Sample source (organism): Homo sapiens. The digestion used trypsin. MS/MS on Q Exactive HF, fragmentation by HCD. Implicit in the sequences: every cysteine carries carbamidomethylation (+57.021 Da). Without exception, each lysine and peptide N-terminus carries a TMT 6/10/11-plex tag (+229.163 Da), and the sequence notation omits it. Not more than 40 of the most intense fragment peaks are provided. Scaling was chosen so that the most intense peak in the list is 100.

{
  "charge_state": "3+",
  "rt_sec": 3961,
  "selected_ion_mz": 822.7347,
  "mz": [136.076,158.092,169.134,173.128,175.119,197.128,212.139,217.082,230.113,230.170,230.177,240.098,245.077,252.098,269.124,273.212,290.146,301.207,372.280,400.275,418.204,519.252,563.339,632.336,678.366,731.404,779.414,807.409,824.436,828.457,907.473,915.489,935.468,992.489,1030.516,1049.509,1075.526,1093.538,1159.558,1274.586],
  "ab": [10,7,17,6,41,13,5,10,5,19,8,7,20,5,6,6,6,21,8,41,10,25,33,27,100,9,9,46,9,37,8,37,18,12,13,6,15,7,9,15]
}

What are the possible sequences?
* AVYDEQGTVDEDSPVLTQDR	0.99

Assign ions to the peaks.
175.12 y1+, 290.15 y2+, 418.20 y3+, 519.25 y4+, 632.34 y5+, 731.40 y6+, 828.46 y7+, 915.49 y8+, 1030.52 y9+, 1159.56 y10+, 1274.59 y11+, 301.21 b1+, 400.28 b2+, 563.34 b3+, 678.37 b4+, 807.41 b5+, 935.47 b6+, 992.49 b7+, 1093.54 b8+, 158.09 y1-NH3+, 1075.53 b8-H2O+, 273.21 a1+, 372.28 a2+, 779.41 a5+, 907.47 a6+, 169.13 int PV-CO, 197.13 int PV, 217.08 int DE-CO, 230.11 int TQ, 245.08 int DE, 136.08 imm(Y), 230.17 whole tag

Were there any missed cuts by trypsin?
Count: 0.

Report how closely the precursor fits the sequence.
The error is +2.5 ppm, given a calculated m/z of 822.7326.

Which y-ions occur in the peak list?
y1, y2, y3, y4, y5, y6, y7, y8, y9, y10 and y11.

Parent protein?
DnaJ homolog subfamily C member 9 (DNAJC9, Q8WXX5), residues 76 to 95.